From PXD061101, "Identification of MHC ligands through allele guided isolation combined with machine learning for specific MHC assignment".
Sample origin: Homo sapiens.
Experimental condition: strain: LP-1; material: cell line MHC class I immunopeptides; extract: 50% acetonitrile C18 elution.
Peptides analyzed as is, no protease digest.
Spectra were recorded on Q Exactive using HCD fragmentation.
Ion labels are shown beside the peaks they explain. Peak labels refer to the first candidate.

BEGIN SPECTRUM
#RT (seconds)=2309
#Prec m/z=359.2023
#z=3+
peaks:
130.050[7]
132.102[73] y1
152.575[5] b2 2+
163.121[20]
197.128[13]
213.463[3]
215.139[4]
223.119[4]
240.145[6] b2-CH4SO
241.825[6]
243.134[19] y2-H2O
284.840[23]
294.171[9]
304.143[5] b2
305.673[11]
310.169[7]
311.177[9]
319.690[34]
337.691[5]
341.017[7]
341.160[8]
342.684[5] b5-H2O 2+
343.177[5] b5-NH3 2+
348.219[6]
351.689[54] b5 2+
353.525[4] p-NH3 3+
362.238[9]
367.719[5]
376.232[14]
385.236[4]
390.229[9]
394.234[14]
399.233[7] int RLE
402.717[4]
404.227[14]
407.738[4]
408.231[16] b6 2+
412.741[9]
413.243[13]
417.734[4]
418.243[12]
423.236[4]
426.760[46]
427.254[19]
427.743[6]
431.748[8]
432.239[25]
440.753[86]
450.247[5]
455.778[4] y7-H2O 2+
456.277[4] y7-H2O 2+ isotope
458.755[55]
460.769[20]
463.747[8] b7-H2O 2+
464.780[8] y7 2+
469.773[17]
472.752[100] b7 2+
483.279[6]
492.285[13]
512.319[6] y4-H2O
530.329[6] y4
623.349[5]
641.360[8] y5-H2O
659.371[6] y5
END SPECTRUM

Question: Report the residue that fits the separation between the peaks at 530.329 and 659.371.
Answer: A residue mass of 129.043, that of glutamate (E), matches the observed gap of 129.042.

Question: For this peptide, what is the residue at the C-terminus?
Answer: L/I, that is, leucine or isoleucine.

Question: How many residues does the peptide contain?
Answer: The peptide is 8 residues long.

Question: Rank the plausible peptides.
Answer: M[Oxidation]RLERLEL (firm, 99%)

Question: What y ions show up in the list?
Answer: y1, y4, y5 and y7.